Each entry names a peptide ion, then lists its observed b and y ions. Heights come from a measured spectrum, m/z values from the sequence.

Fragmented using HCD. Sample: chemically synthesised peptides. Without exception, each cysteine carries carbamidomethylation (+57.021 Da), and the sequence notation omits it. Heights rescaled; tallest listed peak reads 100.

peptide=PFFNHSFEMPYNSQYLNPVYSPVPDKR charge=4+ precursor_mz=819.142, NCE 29
175.119 33.6 "y1"
245.128 16.6 "b2"
303.214 76.8 "y2"
356.211 11.0 "y6++"
503.725 87.4 "b8++"
515.294 40.2 "y4"
569.245 49.6 "b9++"
579.319 46.6 "y10++"
617.771 33.9 "b10++"
643.299 13.8 "b5"
692.883 21.8 "y12++"
711.415 77.4 "y6"
713.029 26.9 "y18+++"
774.414 46.6 "y13++"
798.447 61.3 "y7"
838.444 29.0 "y14++"
863.870 21.8 "b14++"
881.960 50.6 "y15++"
938.981 45.3 "y16++"
945.401 19.8 "b15++"
961.510 100.0 "y8"
1006.442 68.0 "b8"
1010.480 17.4 "y25+++"
1020.513 32.1 "y17++"
1069.039 57.2 "y18++"
1137.482 89.6 "b9"
1157.631 72.0 "y10"
1271.674 26.5 "y11"
1397.598 16.0 "b11"

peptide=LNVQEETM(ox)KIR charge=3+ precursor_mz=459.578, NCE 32
175.119 77.2 "y1"
228.134 100.0 "b2"
288.203 28.3 "y2"
327.203 11.1 "b3"
332.694 10.8 "y5++"
397.215 6.5 "y6++"
416.298 55.4 "y3"
461.737 20.2 "y7++"
525.766 36.6 "y8++"
563.333 8.3 "y4"
575.300 45.8 "y9++"
632.322 37.3 "y10++"
664.381 22.3 "y5"
793.424 21.1 "y6"
922.466 39.2 "y7"
1050.525 19.0 "y8"

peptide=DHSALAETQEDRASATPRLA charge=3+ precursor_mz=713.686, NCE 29
253.093 64.9 "b2"
340.125 12.5 "b3"
411.162 10.3 "b4"
456.293 1.1 "y4"
471.778 9.7 "y9++"
524.246 8.0 "b5"
529.291 6.4 "y10++"
593.812 1.3 "y11++"
595.283 4.0 "b6"
657.842 2.6 "y12++"
708.365 26.1 "y13++"
715.410 1.9 "y7"
724.326 2.1 "b7"
772.887 13.0 "y14++"
786.447 1.5 "y8"
808.405 43.0 "y15++"
842.382 1.4 "b16++"
864.947 34.2 "y16++"
900.466 43.3 "y17++"
942.548 1.6 "y9"
943.982 100.0 "y18++"

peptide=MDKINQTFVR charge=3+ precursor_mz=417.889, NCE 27
175.119 31.6 "y1"
247.075 6.6 "b2"
261.655 4.9 "y4++"
274.187 24.1 "y2"
301.652 5.9 "b5++"
365.681 4.7 "b6++"
375.170 2.9 "b3"
421.256 77.9 "y3"
439.248 1.9 "y7++"
488.254 10.0 "b4"
503.296 24.6 "y8++"
522.303 79.1 "y4"
560.809 100.0 "y9++"
602.297 5.2 "b5"
650.362 18.2 "y5"
730.355 4.7 "b6"
764.405 43.1 "y6"
877.489 26.6 "y7"

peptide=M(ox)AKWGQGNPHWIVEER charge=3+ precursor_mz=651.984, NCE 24
175.119 61.7 "y1"
304.162 60.4 "y2"
347.175 22.0 "b3"
445.203 28.1 "b8++"
532.273 40.2 "y4"
533.277 61.7 "y8++"
562.259 34.7 "b10++"
618.810 24.8 "y10++"
645.357 63.7 "y5"
655.298 30.7 "b11++"
711.350 93.7 "y12++"
711.840 62.9 "b12++"
761.375 34.8 "b13++"
804.389 100.0 "y13++"
825.896 65.2 "b14++"
831.436 71.4 "y6"
868.437 35.4 "y14++"
889.398 49.1 "b8"
903.955 49.0 "y15++"

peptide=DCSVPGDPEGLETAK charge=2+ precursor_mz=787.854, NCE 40
147.113 19.9 "y1"
218.150 13.0 "y2"
276.065 74.5 "b2"
319.198 21.5 "y3"
363.097 38.6 "b3"
448.240 24.8 "y4"
480.238 5.1 "y9++"
557.275 5.8 "y11++"
561.324 9.2 "y5"
618.346 40.3 "y6"
747.388 10.0 "y7"
844.441 100.0 "y8"
959.468 5.2 "y9"
1016.490 10.4 "y10"
1113.542 36.5 "y11"

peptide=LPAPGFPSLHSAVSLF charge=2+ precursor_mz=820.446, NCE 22
166.086 2.2 "y1"
211.144 13.2 "b2"
279.170 5.5 "y2"
282.181 27.9 "b3"
366.202 6.4 "y3"
379.234 1.7 "b4"
436.255 1.7 "b5"
465.271 4.1 "y4"
509.279 2.5 "b10++"
536.308 2.3 "y5"
552.795 4.9 "b11++"
583.324 20.8 "b6"
588.314 36.0 "b12++"
623.340 4.6 "y6"
637.848 100.0 "b13++"
679.859 47.9 "y13++"
681.364 79.2 "b14++"
715.377 19.1 "y14++"
737.906 72.4 "b15++"
760.399 6.4 "y7"
763.904 25.0 "y15++"
767.409 1.2 "b8"
873.483 0.7 "y8"
880.493 5.8 "b9"
960.515 0.8 "y9"
1017.552 9.7 "b10"
1057.568 23.6 "y10"
1104.584 4.3 "b11"
1175.621 8.4 "b12"
1204.636 1.7 "y11"
1261.658 2.5 "y12"
1274.689 12.0 "b13"
1358.710 30.0 "y13"
1361.721 3.1 "b14"
1429.747 8.5 "y14"

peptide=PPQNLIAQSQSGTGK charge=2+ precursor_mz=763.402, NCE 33
147.113 30.1 "y1"
195.113 15.5 "b2"
204.134 79.3 "y2"
305.182 38.0 "y3"
323.171 31.9 "b3"
362.203 50.6 "y4"
437.214 36.7 "b4"
449.235 66.0 "y5"
550.298 69.0 "b5"
577.294 14.6 "y6"
663.382 73.6 "b6"
664.326 40.8 "y7"
666.349 3.9 "y13++"
714.876 63.0 "y14++"
734.420 32.4 "b7"
792.385 27.8 "y8"
862.478 31.6 "b8"
863.422 100.0 "y9"
949.510 16.2 "b9"
976.506 54.3 "y10"
1077.569 13.1 "b10"
1089.590 18.5 "y11"
1164.601 7.8 "b11"
1203.633 30.6 "y12"
1221.622 5.7 "b12"
1322.670 7.0 "b13"
1331.691 9.8 "y13"
1379.691 3.5 "b14"
1428.744 9.9 "y14"

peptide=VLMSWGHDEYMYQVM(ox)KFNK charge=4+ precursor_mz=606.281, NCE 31
147.113 23.9 "y1"
213.160 100.0 "b2"
261.156 23.6 "y2"
342.181 3.6 "y5++"
391.715 8.9 "y6++"
408.224 23.9 "y3"
455.744 3.4 "y7++"
536.319 22.9 "y4"
537.276 14.2 "y8++"
583.597 4.0 "y13+++"
602.604 8.1 "y14+++"
602.796 4.3 "y9++"
664.631 14.9 "y15+++"
672.300 4.0 "b16+++"
683.354 36.6 "y5"
693.641 26.9 "y16+++"
737.322 41.8 "y17+++"
775.016 10.5 "y18+++"
782.423 41.6 "y6"
806.363 13.6 "y12++"
874.892 18.4 "y13++"
903.403 29.6 "y14++"
910.482 25.9 "y7"
996.443 9.8 "y15++"
1007.947 8.6 "b16++"
1039.959 22.2 "y16++"
1073.545 20.1 "y8"
1204.585 3.3 "y9"

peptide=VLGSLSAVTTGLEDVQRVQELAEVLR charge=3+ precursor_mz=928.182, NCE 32
175.119 16.1 "y1"
213.160 34.5 "b2"
270.181 15.6 "b3"
288.203 2.1 "y2"
294.179 2.7 "y5++"
357.213 21.0 "b4"
387.271 7.6 "y3"
470.297 7.2 "b5"
479.272 6.3 "y8++"
587.351 2.5 "y5"
606.857 1.4 "y10++"
628.366 7.4 "b7"
670.886 3.7 "y11++"
700.435 7.6 "y6"
720.420 29.6 "y12++"
727.435 2.7 "b8"
777.934 9.9 "y13++"
829.478 2.3 "y7"
842.455 8.9 "y14++"
898.997 6.2 "y15++"
927.508 34.4 "y16++"
957.536 5.3 "y8"
978.031 36.1 "y17++"
1028.555 97.5 "y18++"
1056.605 5.6 "y9"
1078.089 67.6 "y19++"
1113.608 51.7 "y20++"
1157.124 100.0 "y21++"
1213.666 22.1 "y22++"
1257.182 10.2 "y23++"
1285.693 56.8 "y24++"
1342.235 3.3 "y25++"